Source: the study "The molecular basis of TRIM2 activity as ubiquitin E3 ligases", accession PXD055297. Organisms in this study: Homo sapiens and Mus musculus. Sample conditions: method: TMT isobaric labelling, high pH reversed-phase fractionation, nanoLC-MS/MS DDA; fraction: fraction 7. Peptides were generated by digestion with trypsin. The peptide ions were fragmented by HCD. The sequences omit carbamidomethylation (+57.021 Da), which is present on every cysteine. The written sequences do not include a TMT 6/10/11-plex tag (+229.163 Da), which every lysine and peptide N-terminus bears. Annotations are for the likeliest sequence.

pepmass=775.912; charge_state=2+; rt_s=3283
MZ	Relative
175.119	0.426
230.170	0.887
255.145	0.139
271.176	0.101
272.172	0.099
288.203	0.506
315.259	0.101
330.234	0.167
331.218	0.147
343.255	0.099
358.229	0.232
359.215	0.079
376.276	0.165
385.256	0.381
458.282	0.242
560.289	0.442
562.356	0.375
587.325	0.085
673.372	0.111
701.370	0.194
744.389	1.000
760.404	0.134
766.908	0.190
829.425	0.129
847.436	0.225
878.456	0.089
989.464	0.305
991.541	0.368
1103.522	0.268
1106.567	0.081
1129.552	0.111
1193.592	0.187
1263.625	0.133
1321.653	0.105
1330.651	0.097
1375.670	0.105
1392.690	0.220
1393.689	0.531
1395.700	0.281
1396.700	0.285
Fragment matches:
175.119: y1+ +R
288.203: y2+ +I
878.456: y8+
991.541: y9+ +L
1106.567: y10+ +D
1193.592: y11+ +S
358.229: b1+ +Q
560.289: b3+ +SD
673.372: b4+ +L
760.404: b5+ +S
847.436: b6+ +S
1263.625: b10+
271.176: y2-NH3+
829.425: b6-H2O+
330.234: a1+
766.908: parent-H2O++
230.170: intact tag
Assignment: QSDLSSISSEIR (prob. 99%)
Molecular formula: C61[13C]4H112N17[15N]O25 | Explained intensity: 45% | Bond coverage: 8 of 11 | Precursor neutral mass: 1549.809 Da | Termini: one end was not made by the enzyme | Residues whose order the peaks leave open: I7-E10